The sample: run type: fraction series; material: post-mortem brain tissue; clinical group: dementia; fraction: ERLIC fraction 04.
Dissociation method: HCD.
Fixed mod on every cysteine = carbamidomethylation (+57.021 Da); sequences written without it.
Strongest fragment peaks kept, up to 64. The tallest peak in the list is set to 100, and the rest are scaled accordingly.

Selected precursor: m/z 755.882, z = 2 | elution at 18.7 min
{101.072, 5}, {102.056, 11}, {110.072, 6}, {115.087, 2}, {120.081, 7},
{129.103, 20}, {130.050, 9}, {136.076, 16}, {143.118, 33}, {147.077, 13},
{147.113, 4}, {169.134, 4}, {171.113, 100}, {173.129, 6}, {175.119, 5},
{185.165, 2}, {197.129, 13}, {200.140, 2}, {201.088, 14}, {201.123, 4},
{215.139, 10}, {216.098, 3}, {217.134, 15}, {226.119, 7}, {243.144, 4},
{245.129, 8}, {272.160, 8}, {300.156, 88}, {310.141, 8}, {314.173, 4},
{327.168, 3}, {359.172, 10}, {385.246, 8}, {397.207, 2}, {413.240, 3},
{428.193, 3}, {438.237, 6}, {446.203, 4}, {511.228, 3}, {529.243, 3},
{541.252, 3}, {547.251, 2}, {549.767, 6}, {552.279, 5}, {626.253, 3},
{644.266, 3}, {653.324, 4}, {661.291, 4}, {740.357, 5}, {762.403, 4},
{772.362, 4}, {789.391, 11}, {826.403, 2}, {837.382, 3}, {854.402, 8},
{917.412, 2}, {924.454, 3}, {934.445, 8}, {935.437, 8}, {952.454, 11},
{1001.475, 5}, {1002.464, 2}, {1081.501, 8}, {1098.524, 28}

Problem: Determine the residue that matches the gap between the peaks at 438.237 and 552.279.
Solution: It works out to 114.042, which fits asparagine (N) (residue mass 114.043).

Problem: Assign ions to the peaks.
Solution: 147.077 -> y1; 310.141 -> y2; 438.237 -> y3; 552.279 -> y4; 653.324 -> y5; 740.357 -> y6; 854.402 -> y7; 1001.475 -> y8; 1098.524 -> y9; 549.767 -> y9^2+; 171.113 -> b2; 300.156 -> b3; 413.240 -> b4; 130.050 -> y1-NH3; 837.382 -> y7-NH3; 1081.501 -> y9-NH3; 541.252 -> y9-NH3^2+; 143.118 -> a2; 272.160 -> a3; 385.246 -> a4; 201.088 -> int. AE; 216.098 -> int. TN; 217.134 -> int. PF-CO; 243.144 -> int. NK; 245.129 -> int. PF; 314.173 -> int. AEI; 359.172 -> int. PFN; 446.203 -> int. PFNS; 547.251 -> int. PFNST; 661.291 -> int. PFNSTN; 101.072 -> immonium Q; 102.056 -> immonium E; 120.081 -> immonium F; 136.076 -> immonium Y

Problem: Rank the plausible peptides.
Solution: VAEIPFNSTNKYQ [0.99]

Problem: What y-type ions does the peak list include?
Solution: y1, y2, y3, y4, y5, y6, y7, y8 and y9.

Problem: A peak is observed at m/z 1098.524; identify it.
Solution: The identity of the m/z 1098.524 peak is y9: the last 9 residues (PFNSTNKYQ), charge 1+.